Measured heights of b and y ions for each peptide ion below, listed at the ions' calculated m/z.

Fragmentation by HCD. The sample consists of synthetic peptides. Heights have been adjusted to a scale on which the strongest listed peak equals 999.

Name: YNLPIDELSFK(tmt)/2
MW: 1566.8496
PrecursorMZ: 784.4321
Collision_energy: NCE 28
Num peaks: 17
278.114 829 b2
376.276 210 y1
391.198 160 b3
488.250 30 b4
523.344 210 y2
589.337 999 y8(2+)
601.334 30 b5
610.376 539 y3
645.879 390 y9(2+)
716.361 20 b6
723.460 230 y4
845.404 40 b7
852.503 160 y5
958.488 30 b8
967.530 250 y6
1080.614 90 y7
1177.667 549 y8

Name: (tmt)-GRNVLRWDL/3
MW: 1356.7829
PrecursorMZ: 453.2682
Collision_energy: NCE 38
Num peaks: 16
132.102 687 y1
222.150 937 b2(2+)
247.129 250 y2
279.172 500 b3(2+)
287.192 281 b1
328.706 437 b4(2+)
385.248 500 b5(2+)
443.293 250 b2
463.298 562 b6(2+)
556.338 187 b7(2+)
557.336 94 b3
589.309 999 y4
702.393 812 y5
769.488 125 b5
801.462 281 y6
915.505 281 y7

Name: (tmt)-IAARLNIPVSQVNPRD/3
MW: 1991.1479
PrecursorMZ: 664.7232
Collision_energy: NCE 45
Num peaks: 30
134.045 17 y1
290.146 86 y2
321.218 534 b4(2+)
343.254 775 b1
377.760 86 b5(2+)
387.199 792 y3
414.291 792 b2
434.782 706 b6(2+)
485.328 517 b3
491.324 620 b7(2+)
501.242 241 y4
539.850 465 b8(2+)
589.385 431 b9(2+)
600.310 224 y5
632.901 396 b10(2+)
696.930 413 b11(2+)
728.369 121 y6
746.464 69 b12(2+)
754.514 34 b5
803.486 34 b13(2+)
815.401 568 y7
868.557 172 b6
914.469 241 y8
981.641 86 b7
1011.522 999 y9
1124.606 103 y10
1238.649 121 y11
1264.794 69 b10
1351.733 103 y12
1392.852 34 b11

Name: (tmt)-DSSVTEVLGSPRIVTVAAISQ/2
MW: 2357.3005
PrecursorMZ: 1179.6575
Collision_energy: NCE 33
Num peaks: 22
147.076 50 y1
234.108 190 y2
345.197 220 b1
432.229 80 b2
519.261 170 b3
618.330 190 b4
719.377 90 b5
835.470 80 b14(2+)
848.420 160 b6
935.528 100 b16(2+)
947.488 260 b7
971.046 470 b17(2+)
1006.565 999 b18(2+)
1060.572 210 b8
1063.107 519 b19(2+)
1106.623 290 b20(2+)
1117.594 80 b9
1154.689 110 y11
1204.626 90 b10
1298.743 140 y13
1411.827 110 y14
1510.895 100 y15

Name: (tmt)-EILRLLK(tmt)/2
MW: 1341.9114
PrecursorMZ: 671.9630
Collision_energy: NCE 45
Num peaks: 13
359.213 999 b1
371.245 140 b4(2+)
376.276 659 y1
436.318 50 y5(2+)
472.297 749 b2
489.360 320 y2
492.860 220 y6(2+)
585.381 480 b3
602.444 410 y3
741.482 380 b4
854.566 220 b5
871.629 100 y5
984.713 130 y6

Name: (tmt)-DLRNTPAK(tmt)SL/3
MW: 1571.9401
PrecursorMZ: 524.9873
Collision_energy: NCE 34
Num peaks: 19
132.102 20 y1
219.134 70 y2
307.695 350 b3(2+)
345.197 999 b1
364.716 190 b4(2+)
372.744 250 y5(2+)
415.240 180 b5(2+)
423.268 20 y6(2+)
458.281 80 b2
499.285 30 b7(2+)
558.340 80 y8(2+)
576.392 90 y3
614.382 40 b3
614.882 839 y9(2+)
647.429 70 y4
677.914 10 b8(2+)
744.482 230 y5
845.529 40 y6
959.572 40 y7

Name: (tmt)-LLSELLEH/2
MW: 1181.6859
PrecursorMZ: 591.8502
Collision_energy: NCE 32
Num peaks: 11
156.077 999 y1
285.119 210 y2
343.254 60 b1
398.203 60 y3
456.338 60 b2
511.287 20 y4
543.370 40 b3
672.413 250 b4
785.497 330 b5
898.581 220 b6
1027.624 250 b7

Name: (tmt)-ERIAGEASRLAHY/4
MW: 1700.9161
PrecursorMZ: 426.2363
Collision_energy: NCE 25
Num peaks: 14
182.081 220 y1
258.161 30 b2(2+)
319.140 20 y2
400.561 40 b9(3+)
409.219 40 y7(2+)
438.256 20 b10(3+)
443.253 60 b6(2+)
461.935 330 b11(3+)
478.772 20 b7(2+)
502.251 30 y9(2+)
503.261 10 y4
507.621 999 b12(3+)
537.770 20 y10(2+)
692.399 10 b11(2+)

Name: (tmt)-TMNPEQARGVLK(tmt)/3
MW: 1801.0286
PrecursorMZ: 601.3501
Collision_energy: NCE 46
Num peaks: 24
331.218 430 b1
376.276 480 y1
401.279 20 y5(2+)
436.798 30 y6(2+)
462.258 370 b2
489.360 370 y2
500.827 90 y7(2+)
576.301 999 b3
579.300 50 b8(2+)
588.428 70 y3
607.811 20 b9(2+)
613.875 90 y9(2+)
645.450 300 y4
657.345 20 b10(2+)
670.896 30 y10(2+)
673.354 40 b4
713.887 10 b11(2+)
736.416 40 y11(2+)
802.397 190 b5
872.588 10 y6
930.455 60 b6
1001.492 30 b7
1226.742 40 y9
1313.683 10 b10

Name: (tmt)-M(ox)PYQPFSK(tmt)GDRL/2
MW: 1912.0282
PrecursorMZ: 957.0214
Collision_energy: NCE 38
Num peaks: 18
288.203 979 y2
377.206 969 b1
403.230 30 y3
460.251 110 y4
574.835 130 y8(2+)
637.322 90 b3
638.864 80 y9(2+)
720.396 50 y10(2+)
765.380 130 b4
768.922 999 y11(2+)
813.424 30 b10(2+)
817.509 100 y5
904.541 150 y6
1051.610 50 y7
1148.662 959 y8
1276.721 170 y9
1439.784 70 y10
1536.837 999 y11